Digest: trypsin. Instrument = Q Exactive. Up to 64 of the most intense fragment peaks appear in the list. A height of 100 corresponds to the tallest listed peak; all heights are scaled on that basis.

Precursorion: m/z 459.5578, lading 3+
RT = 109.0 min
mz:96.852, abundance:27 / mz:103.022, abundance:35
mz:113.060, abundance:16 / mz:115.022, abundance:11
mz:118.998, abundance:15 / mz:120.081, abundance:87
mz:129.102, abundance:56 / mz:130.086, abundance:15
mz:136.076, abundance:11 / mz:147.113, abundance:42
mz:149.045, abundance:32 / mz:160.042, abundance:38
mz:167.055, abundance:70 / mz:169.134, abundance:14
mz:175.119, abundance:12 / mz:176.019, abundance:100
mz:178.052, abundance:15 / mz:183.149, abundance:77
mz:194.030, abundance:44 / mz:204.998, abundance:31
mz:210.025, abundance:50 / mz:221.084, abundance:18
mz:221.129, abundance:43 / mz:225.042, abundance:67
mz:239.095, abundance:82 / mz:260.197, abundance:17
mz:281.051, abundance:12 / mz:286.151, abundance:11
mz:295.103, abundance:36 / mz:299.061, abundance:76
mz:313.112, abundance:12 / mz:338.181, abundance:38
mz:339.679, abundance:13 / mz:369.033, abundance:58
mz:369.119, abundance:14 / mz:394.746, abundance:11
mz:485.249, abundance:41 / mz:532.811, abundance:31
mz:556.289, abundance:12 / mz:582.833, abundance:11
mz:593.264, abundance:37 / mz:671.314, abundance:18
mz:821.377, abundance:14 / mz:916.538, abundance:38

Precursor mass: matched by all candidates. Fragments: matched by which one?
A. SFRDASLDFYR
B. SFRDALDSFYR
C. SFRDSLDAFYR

(C)

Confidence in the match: very strong, 99%
Fragment matches:
ion	m/z
y1	175.12
y2	338.18
y3	485.25
y4	556.29
y5	671.31
b5	593.26
b7	821.38
imm F	120.08
imm Y	136.08